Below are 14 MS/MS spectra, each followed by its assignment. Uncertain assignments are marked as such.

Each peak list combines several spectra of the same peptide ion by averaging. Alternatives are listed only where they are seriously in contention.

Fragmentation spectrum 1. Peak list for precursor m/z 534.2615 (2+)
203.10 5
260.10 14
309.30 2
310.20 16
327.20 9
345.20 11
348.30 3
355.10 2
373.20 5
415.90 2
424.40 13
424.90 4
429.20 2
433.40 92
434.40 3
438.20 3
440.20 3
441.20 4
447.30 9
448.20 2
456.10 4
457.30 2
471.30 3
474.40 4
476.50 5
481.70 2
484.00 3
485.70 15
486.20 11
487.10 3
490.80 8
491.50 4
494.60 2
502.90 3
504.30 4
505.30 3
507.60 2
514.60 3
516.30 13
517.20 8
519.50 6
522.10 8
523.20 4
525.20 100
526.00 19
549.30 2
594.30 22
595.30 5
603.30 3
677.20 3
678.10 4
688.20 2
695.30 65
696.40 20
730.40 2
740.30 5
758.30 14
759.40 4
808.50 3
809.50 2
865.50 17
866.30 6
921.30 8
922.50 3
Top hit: SDGLTFHYK
Est. probability: 99%
Next best: none
Formula: C49H70N12O15; Calculated mass: 1066.5084 Da; Matched intensity: 70%; Protein's organism: Escherichia coli
What each peak is: parent-H2O++ at 525.20 | y7++ at 433.40 | y5 at 695.30 | y4 at 594.30 | y5 isotope at 696.40 | y7 at 865.50 | y2 at 310.20 | b7 at 758.30 | b3 at 260.10 | y7-H2O++ at 424.40 | a4 at 345.20 | y3 at 447.30 | y8++ at 490.80 | b2 at 203.10 | y4 isotope at 595.30 | b4 at 373.20 | b7-H2O at 740.30 | b7 isotope at 759.40 | y6 at 808.50 | b6-H2O at 603.30 | y3 isotope at 448.20 | b4-H2O at 355.10 | y3-H2O at 429.20 | a7 at 730.40 | y6 isotope at 809.50

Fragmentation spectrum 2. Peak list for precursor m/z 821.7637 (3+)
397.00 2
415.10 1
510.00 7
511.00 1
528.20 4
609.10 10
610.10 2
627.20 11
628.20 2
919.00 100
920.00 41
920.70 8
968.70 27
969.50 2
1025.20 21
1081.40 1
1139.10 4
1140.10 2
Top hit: SVDILVPDLPESVADATVATWHK
Est. probability: 60%
Next best: none
What each peak is: y17++ at 919.00 | y18++ at 968.70 | y19++ at 1025.20 | b6 at 627.20 | b6-H2O at 609.10 | b5-H2O at 510.00 | y21++ at 1139.10 | b5 at 528.20 | b6 isotope at 628.20 | b6-H2O isotope at 610.10 | b4 at 415.10 | b5-H2O isotope at 511.00

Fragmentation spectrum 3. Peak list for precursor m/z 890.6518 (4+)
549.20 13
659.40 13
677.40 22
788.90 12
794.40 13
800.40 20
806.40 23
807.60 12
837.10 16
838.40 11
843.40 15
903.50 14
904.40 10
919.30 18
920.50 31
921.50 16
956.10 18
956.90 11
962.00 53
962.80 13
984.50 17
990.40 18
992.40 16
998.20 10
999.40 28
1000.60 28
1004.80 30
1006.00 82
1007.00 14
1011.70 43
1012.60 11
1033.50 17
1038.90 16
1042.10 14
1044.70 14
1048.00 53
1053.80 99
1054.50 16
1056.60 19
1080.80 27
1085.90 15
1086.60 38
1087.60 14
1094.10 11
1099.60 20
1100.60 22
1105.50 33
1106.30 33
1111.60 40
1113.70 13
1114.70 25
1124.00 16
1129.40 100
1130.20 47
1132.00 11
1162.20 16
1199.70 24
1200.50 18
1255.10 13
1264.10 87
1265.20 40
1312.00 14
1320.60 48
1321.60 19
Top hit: VESLVPAHC[Carbamidomethyl]EGGSIDHFFENGDELNEQM[Oxidation]VQR
Est. probability: 99%
Next best: none
Formula: C150H227N43O54S2; Calculated mass: 3558.5780 Da; Matched intensity: 40%; Protein's organism: Escherichia coli
What each peak is: b30+++ at 1129.40 | b23++ at 1264.10 | b26+++ at 962.00 | b24++ at 1320.60 | y26+++ at 1011.70 | y29+++ at 1111.60 | b29+++ at 1086.60 | y7 at 920.50 | y16++ or b27+++ at 1004.80 | b22++ at 1199.70 | y6 at 806.40 | y5 at 677.40 | b19++ at 1056.60 | y8 at 1033.50 | y7 isotope at 921.50 | b18++ at 992.40 | b20++ at 1113.70 | y5-H2O at 659.40 | y4 at 549.20 | y6 isotope at 807.60

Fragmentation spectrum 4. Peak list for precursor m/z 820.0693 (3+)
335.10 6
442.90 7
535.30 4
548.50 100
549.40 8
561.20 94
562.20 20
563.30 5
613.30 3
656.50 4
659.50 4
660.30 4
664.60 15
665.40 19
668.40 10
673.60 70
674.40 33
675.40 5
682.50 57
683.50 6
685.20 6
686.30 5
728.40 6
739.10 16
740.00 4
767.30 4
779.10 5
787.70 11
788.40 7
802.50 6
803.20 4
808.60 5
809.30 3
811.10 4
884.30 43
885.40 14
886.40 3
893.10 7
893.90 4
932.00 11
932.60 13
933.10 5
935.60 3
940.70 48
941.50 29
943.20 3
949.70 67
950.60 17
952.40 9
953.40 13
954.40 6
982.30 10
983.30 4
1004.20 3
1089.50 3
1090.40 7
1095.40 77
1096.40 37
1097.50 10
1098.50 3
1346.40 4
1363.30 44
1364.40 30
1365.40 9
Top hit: VHNTPDGNFPNGIPNPLLPEC[Carbamidomethyl]R
Est. probability: 90%
Next best: none
Formula: C107H164N32O33S; Calculated mass: 2457.1859 Da; Matched intensity: 56%; Protein's organism: Escherichia coli
What each peak is: y9++ at 548.50 | y4 at 561.20 | y9 at 1095.40 | b18++ at 949.70 | b13++ at 682.50 | b18-H2O++ at 940.70 | y7 at 884.30 | y9 isotope at 1096.40 | y4 isotope at 562.20 | y13++ at 739.10 | y7 isotope at 885.40 | b9 at 982.30 | y7++ at 442.90 | b17++ at 893.10 | y2 at 335.10 | b9 isotope at 983.30 | y18++ at 1004.20

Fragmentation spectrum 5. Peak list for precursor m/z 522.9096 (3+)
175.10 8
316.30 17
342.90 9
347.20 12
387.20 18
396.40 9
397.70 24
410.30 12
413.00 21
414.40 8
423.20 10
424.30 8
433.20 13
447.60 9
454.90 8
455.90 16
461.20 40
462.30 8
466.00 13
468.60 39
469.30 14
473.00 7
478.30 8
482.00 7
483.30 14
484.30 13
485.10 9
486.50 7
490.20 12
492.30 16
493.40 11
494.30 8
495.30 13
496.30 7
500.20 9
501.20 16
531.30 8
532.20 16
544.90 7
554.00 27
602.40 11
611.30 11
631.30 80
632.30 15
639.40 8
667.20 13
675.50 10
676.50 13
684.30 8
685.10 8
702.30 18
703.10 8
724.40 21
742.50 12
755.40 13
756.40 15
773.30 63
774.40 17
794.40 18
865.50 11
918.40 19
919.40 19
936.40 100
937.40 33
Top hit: TDAQNTAAYIGNGDR
Est. probability: 99%
Next best: none
Formula: C63H99N21O26; Calculated mass: 1565.7070 Da; Matched intensity: 56%; Protein's organism: Escherichia coli
What each peak is: y9 or b9 at 936.40 | y6 or b6 at 631.30 | b8 at 773.30 | y4 at 461.20 | b9++ or y9++ at 468.60 | b11++ at 554.00 | y7++ at 397.70 | y9-NH3 or b9-NH3 at 919.40 | b9-H2O or y9-H2O at 918.40 | b8++ at 387.20 | b7 at 702.30 | y7 at 794.40 | b8 isotope at 774.40 | y6++ or b6++ at 316.30 | y5-NH3 at 501.20 | y8++ at 433.20 | y3 at 347.20 | y8 at 865.50 | y5-H2O at 500.20 | b7-H2O at 684.30 | b13++ at 639.40 | y4 isotope at 462.30 | y1 at 175.10 | b11-H2O++ at 544.90

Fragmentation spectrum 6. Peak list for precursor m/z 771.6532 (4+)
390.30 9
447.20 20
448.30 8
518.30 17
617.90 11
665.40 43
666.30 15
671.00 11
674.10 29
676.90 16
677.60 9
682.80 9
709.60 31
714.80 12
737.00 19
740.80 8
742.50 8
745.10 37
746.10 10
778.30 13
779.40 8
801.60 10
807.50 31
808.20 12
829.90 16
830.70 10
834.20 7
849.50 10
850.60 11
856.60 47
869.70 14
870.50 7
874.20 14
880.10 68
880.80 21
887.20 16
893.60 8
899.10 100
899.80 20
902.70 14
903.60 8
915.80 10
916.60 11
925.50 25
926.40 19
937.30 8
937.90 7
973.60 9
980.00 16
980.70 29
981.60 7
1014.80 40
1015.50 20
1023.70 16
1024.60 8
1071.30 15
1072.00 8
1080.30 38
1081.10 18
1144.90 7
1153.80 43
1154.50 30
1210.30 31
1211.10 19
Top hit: RHDIIQLGGENLAAGLNGESLFLFAGDQK
Est. probability: 99%
Next best: none
Formula: C136H215N39O43; Calculated mass: 3082.5836 Da; Matched intensity: 64%; Protein's organism: Escherichia coli
What each peak is: b26+++ at 899.10 | b25+++ at 880.10 | b24+++ at 856.60 | b22++ at 1153.80 | y6 at 665.40 | b20-H2O++ at 1014.80 | b21++ at 1080.30 | b14++ at 745.10 | b23++ at 1210.30 | b23+++ at 807.50 | b13++ at 709.60 | b12++ at 674.10 | y8 at 925.50 | y4 at 447.20 | y5 at 518.30 | b17++ at 887.20 | b20++ at 1023.70 | b19++ or b28+++ at 980.00 | b16++ at 829.90 | y6 isotope at 666.30 | b21-H2O++ at 1071.30 | y17++ at 869.70 | y7 at 778.30 | b8-NH3 at 916.60 | b18++ at 915.80 | y3 at 390.30 | b9-NH3 at 973.60 | y7 isotope at 779.40 | b22-H2O++ at 1144.90 | y16++ at 834.20

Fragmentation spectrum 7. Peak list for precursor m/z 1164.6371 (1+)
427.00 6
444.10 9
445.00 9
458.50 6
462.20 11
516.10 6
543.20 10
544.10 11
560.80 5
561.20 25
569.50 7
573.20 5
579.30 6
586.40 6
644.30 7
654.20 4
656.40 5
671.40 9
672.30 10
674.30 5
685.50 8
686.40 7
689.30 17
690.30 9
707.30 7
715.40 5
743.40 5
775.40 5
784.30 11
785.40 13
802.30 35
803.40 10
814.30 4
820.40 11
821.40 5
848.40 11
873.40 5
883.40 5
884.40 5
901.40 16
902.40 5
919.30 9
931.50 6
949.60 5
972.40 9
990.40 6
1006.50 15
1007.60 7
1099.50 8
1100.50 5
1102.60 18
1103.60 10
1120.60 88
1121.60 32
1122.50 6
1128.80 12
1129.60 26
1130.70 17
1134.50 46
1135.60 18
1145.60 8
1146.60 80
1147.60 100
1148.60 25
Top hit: SAGTYVQIVAR
Est. probability: 99%
Next best: none
Formula: C51H85N15O16; Calculated mass: 1163.6299 Da; Matched intensity: 42%; Protein's organism: Escherichia coli
What each peak is: parent-NH3 at 1147.60 | parent-H2O at 1146.60 | b8-H2O at 802.30 | b6-H2O at 561.20 | b7-H2O at 689.30 | b9-H2O at 901.40 | y9 at 1006.50 | b8 at 820.40 | y7 at 848.40 | b5-H2O at 462.20 | b8-H2O isotope at 803.40 | b10-H2O at 972.40 | b9 at 919.30 | b7-H2O isotope at 690.30 | y6 at 685.50 | y9 isotope at 1007.60 | b9-H2O isotope at 902.40 | b8 isotope at 821.40

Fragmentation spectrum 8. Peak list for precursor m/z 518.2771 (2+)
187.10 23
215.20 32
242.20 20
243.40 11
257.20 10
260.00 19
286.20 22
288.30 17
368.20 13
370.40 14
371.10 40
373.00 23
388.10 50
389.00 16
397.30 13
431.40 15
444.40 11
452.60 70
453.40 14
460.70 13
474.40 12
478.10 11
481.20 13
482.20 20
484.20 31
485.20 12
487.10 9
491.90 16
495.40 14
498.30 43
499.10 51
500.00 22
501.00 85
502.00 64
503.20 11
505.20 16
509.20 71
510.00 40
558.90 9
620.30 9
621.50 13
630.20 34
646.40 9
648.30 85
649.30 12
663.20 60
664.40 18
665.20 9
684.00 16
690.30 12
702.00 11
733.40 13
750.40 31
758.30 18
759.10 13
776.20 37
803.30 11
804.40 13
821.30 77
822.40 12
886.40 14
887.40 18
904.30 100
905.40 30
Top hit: TIASFQQQL
Est. probability: 99%
Next best: none
Formula: C46H74N12O15; Calculated mass: 1034.5397 Da; Matched intensity: 48%; Protein's organism: Escherichia coli
What each peak is: b8 at 904.30 | b6 at 648.30 | y7 at 821.30 | parent-H2O++ at 509.20 | y5 at 663.20 | y3 at 388.10 | b7 at 776.20 | b6-H2O at 630.20 | b2 at 215.20 | y6 at 750.40 | b8 isotope at 905.40 | a2 at 187.10 | b4 at 373.00 | b3 at 286.20 | y2 at 260.00 | b8-NH3 at 887.40 | b7-H2O at 758.30 | y3 isotope at 389.00 | b8-H2O at 886.40 | y7 isotope at 822.40 | b6 isotope at 649.30 | y7-H2O at 803.30

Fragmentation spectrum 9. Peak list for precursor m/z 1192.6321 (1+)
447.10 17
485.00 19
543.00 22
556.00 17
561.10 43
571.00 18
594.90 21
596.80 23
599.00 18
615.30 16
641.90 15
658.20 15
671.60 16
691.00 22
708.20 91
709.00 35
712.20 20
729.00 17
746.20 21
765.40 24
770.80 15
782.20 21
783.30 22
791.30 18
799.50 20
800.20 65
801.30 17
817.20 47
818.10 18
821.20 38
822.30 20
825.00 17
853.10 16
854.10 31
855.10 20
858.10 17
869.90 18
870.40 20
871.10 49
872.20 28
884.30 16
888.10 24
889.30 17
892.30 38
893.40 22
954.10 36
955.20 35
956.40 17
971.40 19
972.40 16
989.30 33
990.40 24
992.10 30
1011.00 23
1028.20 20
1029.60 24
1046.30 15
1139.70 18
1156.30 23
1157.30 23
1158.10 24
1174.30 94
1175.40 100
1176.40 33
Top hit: SNVAIFNAATGK
Est. probability: 99%
Next best: none
Formula: C52H85N15O17; Calculated mass: 1191.6248 Da; Matched intensity: 37%; Protein's organism: Escherichia coli
What each peak is: parent-NH3 at 1175.40 | y7 at 708.20 | b8-NH3 at 800.20 | b8 at 817.20 | y6 at 561.10 | y9 at 892.30 | y8 at 821.20 | b10 at 989.30 | b10 isotope at 990.40 | y9 isotope at 893.40 | b7 at 746.20 | y8 isotope at 822.30 | b10-H2O at 971.40 | b5 at 485.00 | b8 isotope at 818.10 | b8-NH3 isotope at 801.30 | y5 at 447.10 | b11 at 1046.30

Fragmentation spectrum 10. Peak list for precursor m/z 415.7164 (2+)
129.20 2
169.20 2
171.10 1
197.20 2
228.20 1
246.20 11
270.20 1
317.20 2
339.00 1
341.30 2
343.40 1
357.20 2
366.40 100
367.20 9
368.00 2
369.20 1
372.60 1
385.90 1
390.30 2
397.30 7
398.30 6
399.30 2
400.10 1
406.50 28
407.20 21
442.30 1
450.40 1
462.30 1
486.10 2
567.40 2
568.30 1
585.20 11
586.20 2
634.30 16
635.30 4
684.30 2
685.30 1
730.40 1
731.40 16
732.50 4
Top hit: VPGDSEVK
Est. probability: 99%
Next best: none
Formula: C35H59N9O14; Calculated mass: 829.4181 Da; Matched intensity: 72%; Protein's organism: Escherichia coli
What each peak is: y7++ at 366.40 | parent-H2O++ at 406.50 | y7 at 731.40 | y6 at 634.30 | y2 at 246.20 | b6 at 585.20 | y7 isotope at 732.50 | y6 isotope at 635.30 | b6-H2O at 567.40 | b2 at 197.20 | b6 isotope at 586.20 | b6-H2O isotope at 568.30

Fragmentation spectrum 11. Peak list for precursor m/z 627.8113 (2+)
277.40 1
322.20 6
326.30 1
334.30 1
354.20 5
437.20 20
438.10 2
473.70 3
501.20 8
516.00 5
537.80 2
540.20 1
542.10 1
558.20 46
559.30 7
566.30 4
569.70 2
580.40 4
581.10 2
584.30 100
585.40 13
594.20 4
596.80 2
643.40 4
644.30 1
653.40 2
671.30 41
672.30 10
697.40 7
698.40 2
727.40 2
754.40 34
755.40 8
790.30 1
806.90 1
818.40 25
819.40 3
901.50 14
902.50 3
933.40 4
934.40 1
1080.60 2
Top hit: Q[Gln->pyro-Glu]LEFGLFDFR
Est. probability: 99%
Next best: none
Formula: C61H83N13O16; Calculated mass: 1253.6081 Da; Matched intensity: 92%; Protein's organism: Escherichia coli
What each peak is: y4 at 584.30 | b5 at 558.20 | b6 at 671.30 | y6 at 754.40 | b7 at 818.40 | y3 at 437.20 | y7 at 901.50 | y4 isotope at 585.40 | b6 isotope at 672.30 | b4 at 501.20 | y6 isotope at 755.40 | y5 at 697.40 | b5 isotope at 559.30 | y2 at 322.20 | y8++ at 516.00 | b3 at 354.20 | a6 at 643.40 | b8 at 933.40 | y4-H2O at 566.30 | b7 isotope at 819.40 | y7 isotope at 902.50 | b9 at 1080.60 | y5 isotope at 698.40 | y3 isotope at 438.10 | b8 isotope at 934.40

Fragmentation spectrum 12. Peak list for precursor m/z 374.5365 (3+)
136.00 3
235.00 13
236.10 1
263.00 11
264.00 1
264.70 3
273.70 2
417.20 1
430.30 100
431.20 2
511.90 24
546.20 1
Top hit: VYLAEEGGRK
Est. probability: 90%
Next best: none
Formula: C49H80N14O16; Calculated mass: 1120.5877 Da; Matched intensity: 97%; Protein's organism: Escherichia coli
What each peak is: y8++ at 430.30 | y9++ at 511.90 | a2 at 235.00 | b2 at 263.00 | immonium Y at 136.00 | y5-H2O++ at 264.70 | y5++ at 273.70 | y5 at 546.20 | y4 at 417.20

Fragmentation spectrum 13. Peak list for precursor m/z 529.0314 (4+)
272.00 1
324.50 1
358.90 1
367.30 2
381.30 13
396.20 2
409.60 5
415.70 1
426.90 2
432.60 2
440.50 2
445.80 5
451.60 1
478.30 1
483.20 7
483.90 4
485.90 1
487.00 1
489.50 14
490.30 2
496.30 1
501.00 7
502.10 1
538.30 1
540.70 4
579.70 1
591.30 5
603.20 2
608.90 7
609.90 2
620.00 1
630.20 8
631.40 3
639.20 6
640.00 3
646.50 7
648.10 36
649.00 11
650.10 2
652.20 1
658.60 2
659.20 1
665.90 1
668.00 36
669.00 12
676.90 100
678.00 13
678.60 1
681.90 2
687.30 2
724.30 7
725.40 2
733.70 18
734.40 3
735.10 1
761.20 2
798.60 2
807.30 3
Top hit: TGISAAFLGNTAEQVIDHLR
Est. probability: 99%
Next best: none
Formula: C92H149N27O30; Calculated mass: 2112.0964 Da; Matched intensity: 53%; Protein's organism: Escherichia coli
What each peak is: y12++ at 676.90 | b7 or y11++ at 648.10 | y13++ at 733.70 | y13+++ at 489.50 | b8++ at 381.30 | b7-H2O at 630.20 | b6 at 501.00 | y10++ at 591.30 | y9++ at 540.70 | b6 isotope at 502.10

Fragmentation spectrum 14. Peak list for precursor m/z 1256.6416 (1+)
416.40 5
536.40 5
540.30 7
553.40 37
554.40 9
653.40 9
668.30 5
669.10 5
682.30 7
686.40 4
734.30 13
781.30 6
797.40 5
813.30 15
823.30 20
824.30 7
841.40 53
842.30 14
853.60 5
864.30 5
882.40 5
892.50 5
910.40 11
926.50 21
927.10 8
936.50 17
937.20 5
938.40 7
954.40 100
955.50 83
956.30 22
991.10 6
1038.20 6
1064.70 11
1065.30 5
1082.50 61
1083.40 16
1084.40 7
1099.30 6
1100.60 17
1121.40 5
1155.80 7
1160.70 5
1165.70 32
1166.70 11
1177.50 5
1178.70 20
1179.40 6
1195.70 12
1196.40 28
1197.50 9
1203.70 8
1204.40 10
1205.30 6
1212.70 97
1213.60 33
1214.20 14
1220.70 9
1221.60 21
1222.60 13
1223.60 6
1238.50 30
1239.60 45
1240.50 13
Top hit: TAEIC[Carbamidomethyl]EHLKR
Est. probability: 99%
Next best: none
Formula: C52H89N17O17S; Calculated mass: 1255.6343 Da; Matched intensity: 38%; Protein's organism: Escherichia coli
What each peak is: b8 at 954.40 | b9 at 1082.50 | b7 at 841.40 | parent-NH3 at 1239.60 | y4 at 553.40 | a8 at 926.50 | b7-H2O at 823.30 | b8-H2O at 936.50 | b9 isotope at 1083.40 | a7 at 813.30 | b7 isotope at 842.30 | y4 isotope at 554.40 | b7-H2O isotope at 824.30

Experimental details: Sample species: Escherichia coli. Peptides were fragmented with CID. The fragment scans are low resolution (about ±0.5 m/z).